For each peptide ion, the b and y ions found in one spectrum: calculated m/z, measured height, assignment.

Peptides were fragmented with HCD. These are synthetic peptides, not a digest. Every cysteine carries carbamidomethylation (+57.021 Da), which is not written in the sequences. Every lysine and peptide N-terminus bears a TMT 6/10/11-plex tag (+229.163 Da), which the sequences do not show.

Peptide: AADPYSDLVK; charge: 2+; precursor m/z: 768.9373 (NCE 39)
487.271|999 b3
1050.603|410 y7
376.276|350 y1
588.428|230 y3
301.207|190 b1
949.446|170 b7
475.344|120 y2
372.244|110 b2
790.487|70 y5
1062.531|70 b8
703.455|60 y4
747.387|50 b5
1236.667|50 y9
1165.630|40 y8
953.551|30 y6

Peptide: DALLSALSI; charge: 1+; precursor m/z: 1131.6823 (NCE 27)
913.556|999 b7
800.472|709 b6
642.402|629 b4
1000.588|450 b8
729.434|430 b5
529.318|400 b3
416.234|130 b2
345.197|110 b1

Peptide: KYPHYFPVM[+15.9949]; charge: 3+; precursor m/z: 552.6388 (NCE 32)
647.871|999 b6^2
492.805|839 b4^2
574.337|809 b5^2
166.053|270 y1
362.174|220 y3
745.932|150 b8^2
696.397|100 b7^2
375.749|60 b2^2
265.122|50 y2
750.491|40 b2
424.276|30 b3^2
509.243|30 y4
587.428|20 b1
984.603|20 b4

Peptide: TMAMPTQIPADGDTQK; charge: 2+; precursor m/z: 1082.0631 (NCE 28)
664.336|999 b4
1060.547|999 y8
1103.579|639 b8
1499.790|490 y12
777.430|450 y5
533.295|380 b3
605.382|340 y3
990.495|270 b7
462.258|170 b2
1386.696|160 b11
376.276|140 y1
1173.631|140 y9
331.218|90 b1
892.457|80 y6
750.399|70 y12^2
1558.744|70 b13
504.334|60 y2
862.436|60 b6
1630.831|50 y13
815.919|40 y13^2
963.494|40 y7